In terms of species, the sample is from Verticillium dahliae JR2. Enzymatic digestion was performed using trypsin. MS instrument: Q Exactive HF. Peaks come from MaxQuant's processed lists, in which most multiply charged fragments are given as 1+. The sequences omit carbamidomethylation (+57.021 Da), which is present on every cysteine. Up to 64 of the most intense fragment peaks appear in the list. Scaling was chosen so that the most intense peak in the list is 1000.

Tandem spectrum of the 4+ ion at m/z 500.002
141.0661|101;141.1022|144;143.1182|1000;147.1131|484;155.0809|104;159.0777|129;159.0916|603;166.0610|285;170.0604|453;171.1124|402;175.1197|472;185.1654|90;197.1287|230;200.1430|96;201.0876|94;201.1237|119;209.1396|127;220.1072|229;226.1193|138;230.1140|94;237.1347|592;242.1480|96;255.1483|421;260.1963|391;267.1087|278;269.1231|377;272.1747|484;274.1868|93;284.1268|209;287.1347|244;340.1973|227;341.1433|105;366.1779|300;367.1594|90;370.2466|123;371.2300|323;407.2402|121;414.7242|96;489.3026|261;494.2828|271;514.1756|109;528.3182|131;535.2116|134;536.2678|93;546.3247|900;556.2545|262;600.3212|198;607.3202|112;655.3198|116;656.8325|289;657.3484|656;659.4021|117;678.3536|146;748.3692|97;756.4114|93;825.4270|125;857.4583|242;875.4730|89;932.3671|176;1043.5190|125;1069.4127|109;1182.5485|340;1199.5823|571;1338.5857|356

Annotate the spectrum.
[(147.1131, "y1+"), (260.1963, "y2+"), (489.3026, "y4+"), (546.3247, "y5+"), (659.4021, "y6+"), (875.4730, "y8+"), (171.1124, "b2+"), (407.2402, "b4+"), (607.3202, "b6+"), (678.3536, "b7+"), (825.4270, "b8+"), (1338.5857, "b12+"), (370.2466, "y3-H2O+"), (371.2300, "y3-NH3+"), (528.3182, "y5-H2O+"), (143.1182, "a2+"), (269.1231, "internal GTQ-H2O"), (287.1347, "internal GTQ"), (366.1779, "internal VHE")]

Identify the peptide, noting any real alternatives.
AVVHEAAFHCTDLGTQIK
Assignment confidence: 99%

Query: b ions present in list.
b2, b4, b6, b7, b8 and b12.